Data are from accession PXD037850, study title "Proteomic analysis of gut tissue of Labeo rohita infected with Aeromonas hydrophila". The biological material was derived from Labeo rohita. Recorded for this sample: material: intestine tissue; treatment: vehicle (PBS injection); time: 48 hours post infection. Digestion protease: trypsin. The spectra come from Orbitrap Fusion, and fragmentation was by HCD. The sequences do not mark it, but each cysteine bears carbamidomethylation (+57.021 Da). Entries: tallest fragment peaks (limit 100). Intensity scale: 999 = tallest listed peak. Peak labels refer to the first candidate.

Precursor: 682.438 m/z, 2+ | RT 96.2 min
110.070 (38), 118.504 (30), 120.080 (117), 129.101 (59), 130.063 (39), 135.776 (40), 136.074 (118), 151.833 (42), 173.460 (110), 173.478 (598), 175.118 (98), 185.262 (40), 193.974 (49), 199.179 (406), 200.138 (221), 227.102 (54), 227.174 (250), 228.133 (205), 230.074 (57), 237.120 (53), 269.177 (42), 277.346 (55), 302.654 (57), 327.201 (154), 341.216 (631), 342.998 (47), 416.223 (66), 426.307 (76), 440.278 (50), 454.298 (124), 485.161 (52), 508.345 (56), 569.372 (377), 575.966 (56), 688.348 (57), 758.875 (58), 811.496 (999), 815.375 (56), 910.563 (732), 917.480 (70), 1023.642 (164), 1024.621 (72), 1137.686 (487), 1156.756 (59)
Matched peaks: 175.118 [y1], 569.372 [y5], 811.496 [y7], 910.563 [y8], 1023.642 [y9], 1137.686 [y10], 227.174 [b2], 341.216 [b3], 454.298 [b4], 199.179 [a2], 200.138 [int(IN-CO)], 228.133 [int(IN)], 327.201 [int(NLV)]
Possible identities:
1) LINLVELPALIR: very high, 99%
Mods: none
Bond coverage: 6 of 11
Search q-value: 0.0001
Precursor neutral mass: 1362.861 Da